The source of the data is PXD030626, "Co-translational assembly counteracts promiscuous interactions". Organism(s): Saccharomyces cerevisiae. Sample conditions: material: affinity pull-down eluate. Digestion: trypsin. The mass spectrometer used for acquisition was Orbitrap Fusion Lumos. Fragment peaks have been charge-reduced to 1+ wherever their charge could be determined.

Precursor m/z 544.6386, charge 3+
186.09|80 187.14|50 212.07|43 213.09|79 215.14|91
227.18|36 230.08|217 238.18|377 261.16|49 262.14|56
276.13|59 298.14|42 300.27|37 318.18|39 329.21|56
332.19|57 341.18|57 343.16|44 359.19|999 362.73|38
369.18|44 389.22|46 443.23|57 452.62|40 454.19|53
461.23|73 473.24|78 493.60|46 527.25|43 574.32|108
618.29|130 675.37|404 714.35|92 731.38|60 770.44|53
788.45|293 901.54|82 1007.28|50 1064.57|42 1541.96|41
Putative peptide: DNIAGFLLLTLEANK [firm]
Calculated mass: 1630.8930 Da; Mass error: +0.6 ppm; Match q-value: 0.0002; Protein: GTPase-activating protein GYP7 (GYP7, P48365); Position in protein: 21-35; Precursor neutral mass: 1630.894 Da; Stretches of unproven order: D1-N2, A4-F6, N14-K15
Fragment matches:
* 186.09 = internal AN
* 187.14 = internal LT-CO
* 212.07 = b2-H2O
* 215.14 = internal LT
* 227.18 = internal LL
* 230.08 = b2
* 261.16 = y2
* 276.13 = internal AGF
* 318.18 = internal GFL
* 332.19 = y3
* 343.16 = b3
* 389.22 = internal IAGF
* 443.23 = y4-H2O
* 454.19 = b5-NH3
* 461.23 = y4
* 574.32 = y5
* 618.29 = b6
* 675.37 = y6
* 714.35 = b7-NH3
* 731.38 = b7
* 770.44 = y7-H2O
* 788.45 = y7
* 901.54 = y8